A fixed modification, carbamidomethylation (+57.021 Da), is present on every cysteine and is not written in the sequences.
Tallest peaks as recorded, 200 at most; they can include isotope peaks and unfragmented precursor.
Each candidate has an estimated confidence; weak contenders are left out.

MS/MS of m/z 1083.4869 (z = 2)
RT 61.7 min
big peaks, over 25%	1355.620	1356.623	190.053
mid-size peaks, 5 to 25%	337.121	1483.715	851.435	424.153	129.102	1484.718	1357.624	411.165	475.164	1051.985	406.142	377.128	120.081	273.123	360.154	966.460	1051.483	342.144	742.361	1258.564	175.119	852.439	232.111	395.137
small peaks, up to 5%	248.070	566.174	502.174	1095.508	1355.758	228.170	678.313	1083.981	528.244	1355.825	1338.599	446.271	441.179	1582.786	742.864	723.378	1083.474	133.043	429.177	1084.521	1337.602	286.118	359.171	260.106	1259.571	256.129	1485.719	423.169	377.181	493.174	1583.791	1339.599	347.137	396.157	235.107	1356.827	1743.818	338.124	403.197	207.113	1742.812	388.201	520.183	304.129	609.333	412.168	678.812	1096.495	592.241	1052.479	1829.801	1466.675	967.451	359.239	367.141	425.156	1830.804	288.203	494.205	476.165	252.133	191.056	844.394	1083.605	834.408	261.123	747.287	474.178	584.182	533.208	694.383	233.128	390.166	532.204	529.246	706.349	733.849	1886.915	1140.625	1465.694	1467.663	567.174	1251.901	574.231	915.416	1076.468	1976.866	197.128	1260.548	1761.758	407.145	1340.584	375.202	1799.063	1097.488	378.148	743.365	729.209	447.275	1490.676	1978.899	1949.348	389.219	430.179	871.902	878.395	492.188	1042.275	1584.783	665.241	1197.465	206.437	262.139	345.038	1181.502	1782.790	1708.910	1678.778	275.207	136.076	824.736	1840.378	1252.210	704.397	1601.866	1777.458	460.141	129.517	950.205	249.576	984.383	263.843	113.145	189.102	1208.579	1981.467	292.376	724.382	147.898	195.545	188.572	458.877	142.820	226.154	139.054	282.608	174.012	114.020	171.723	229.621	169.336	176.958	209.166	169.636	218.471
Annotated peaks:
  175.119 y1 +R
  288.203 y2 +L
  359.239 y3 +A
  446.271 y4 +S
  609.333 y5 +Y
  723.378 y6 +N
  851.435 y7 +Q
  966.460 y8 +D
  1095.508 y9 +E
  1258.564 y10 +Y
  1355.620 y11 +P
  678.313 y11²⁺
  1483.715 y12 +K
  742.361 y12²⁺
  1582.786 y13 +V
  1742.812 y14 +C
  871.902 y14²⁺
  190.053 b1 +[Acetyl]-M[Oxidation]
  337.121 b2 +F
  424.153 b3 +S
  584.182 b4 +C
  706.349 y6-NH3
  834.408 y7-NH3
  1337.602 y11-H2O
  1338.599 y11-NH3
  1465.694 y12-H2O
  1466.675 y12-NH3
  733.849 y12-NH3²⁺
  273.123 b2-CH4SO
  360.154 b3-CH4SO
  406.142 b3-H2O
  520.183 b4-CH4SO
  566.174 b4-H2O
  665.241 b5-H2O
  592.241 b9-NH3²⁺
  396.157 a3
  1051.483 precursor-CH4SO²⁺
  207.113 internal-FS-CO
  226.154 internal-KP
  228.170 internal-VK
  232.111 internal-CV-CO
  233.128 internal-PY-CO
  235.107 internal-FS
  248.070 internal-SC
  260.106 internal-CV
  261.123 internal-PY
  347.137 internal-SCV
  377.128 internal-FSC-H2O
  388.201 internal-CVK
  389.219 internal-KPY
  390.166 internal-PYE
  395.137 internal-FSC
  494.205 internal-FSCV
  120.081 F immonium
  133.043 C(cam) immonium
  136.076 Y immonium
  191.056 b1 13C
  338.124 b2 13C
  407.145 b3-H2O 13C
  425.156 b3 13C
  447.275 y4 13C
  567.174 b4-H2O 13C
  678.812 y11²⁺ 13C
  724.382 y6 13C
  742.864 y12²⁺ 13C
  743.365 y12²⁺ 13C2
  852.439 y7 13C
  1051.985 precursor-CH4SO²⁺ 13C
  1052.479 precursor-CH4SO²⁺ 13C2
  1259.571 y10 13C
  1339.599 y11-NH3 13C
  1356.623 y11 13C
  1357.624 y11 13C2
  1484.718 y12 13C
  1485.719 y12 13C2
  1583.791 y13 13C
  1584.783 y13 13C2
  1743.818 y14 13C
Rank 1: [Acetyl]-M[Oxidation]FSCVKPYEDQNYSALR (almost certain, 99%)
Mods: acetylation on the N-terminus and oxidation on M1
Molecular formula: C94H140N24O31S2
Precursor error: +1.6 ppm
Share of listed intensity explained: 74%
Cleavages seen: 16 of 16
Protein match: Calpain-5 (CAPN5, O15484)
Position in protein: 1-17
Neutral mass: 2164.959 Da
Residues whose order the peaks leave open: none

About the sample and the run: Sample organism: Homo sapiens. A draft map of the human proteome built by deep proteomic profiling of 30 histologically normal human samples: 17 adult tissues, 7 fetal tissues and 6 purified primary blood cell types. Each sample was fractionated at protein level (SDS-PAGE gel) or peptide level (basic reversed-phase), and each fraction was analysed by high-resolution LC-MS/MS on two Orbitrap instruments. Sample conditions: clinical group: histologically normal; time: adult; material: testis; extract: basic reversed-phase peptide fractionation; method: basic reversed-phase fractionation, LTQ Orbitrap Elite; fraction: 08. Proteolysis was carried out with trypsin. The peptide ions were fragmented by HCD.